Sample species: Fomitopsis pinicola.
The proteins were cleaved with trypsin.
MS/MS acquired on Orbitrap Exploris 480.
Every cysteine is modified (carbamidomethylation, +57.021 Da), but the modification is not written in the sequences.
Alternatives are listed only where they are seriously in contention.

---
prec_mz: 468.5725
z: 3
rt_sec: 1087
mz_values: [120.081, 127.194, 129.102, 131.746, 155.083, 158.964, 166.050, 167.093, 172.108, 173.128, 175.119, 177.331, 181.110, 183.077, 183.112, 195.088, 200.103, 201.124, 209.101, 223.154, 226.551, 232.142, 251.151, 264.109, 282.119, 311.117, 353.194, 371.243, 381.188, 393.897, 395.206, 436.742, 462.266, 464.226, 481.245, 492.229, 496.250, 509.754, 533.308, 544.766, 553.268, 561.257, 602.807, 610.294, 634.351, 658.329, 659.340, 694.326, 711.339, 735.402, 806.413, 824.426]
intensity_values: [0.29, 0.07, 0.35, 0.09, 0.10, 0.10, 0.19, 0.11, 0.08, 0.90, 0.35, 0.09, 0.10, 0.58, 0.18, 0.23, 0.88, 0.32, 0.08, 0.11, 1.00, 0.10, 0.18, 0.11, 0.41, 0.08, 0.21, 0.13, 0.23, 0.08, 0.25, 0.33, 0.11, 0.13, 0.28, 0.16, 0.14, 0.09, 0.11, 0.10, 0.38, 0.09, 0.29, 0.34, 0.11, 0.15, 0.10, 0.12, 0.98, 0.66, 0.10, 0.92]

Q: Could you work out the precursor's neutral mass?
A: 1402.696 Da, which is the difference m/z − 1.00728 multiplied by 3.

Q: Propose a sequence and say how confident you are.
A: AQVSGHLTNTYGR
Confidence: almost certain
Runners-up: n/a

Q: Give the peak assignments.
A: 175.119 (y1), 232.142 (y2), 395.206 (y3), 496.250 (y4), 610.294 (y5), 711.339 (y6), 824.426 (y7), 481.245 (y8 2+), 509.754 (y9 2+), 553.268 (y10 2+), 602.807 (y11 2+), 200.103 (b2), 694.326 (y6-NH3), 806.413 (y7-H2O), 544.766 (y10-NH3 2+), 658.329 (y12-NH3 2+), 183.077 (b2-NH3), 172.108 (a2), 167.093 (int. GH-CO), 195.088 (int. GH), 223.154 (int. HL-CO), 251.151 (int. HL), 264.109 (int. SGH-H2O), 282.119 (int. SGH), 381.188 (int. VSGH)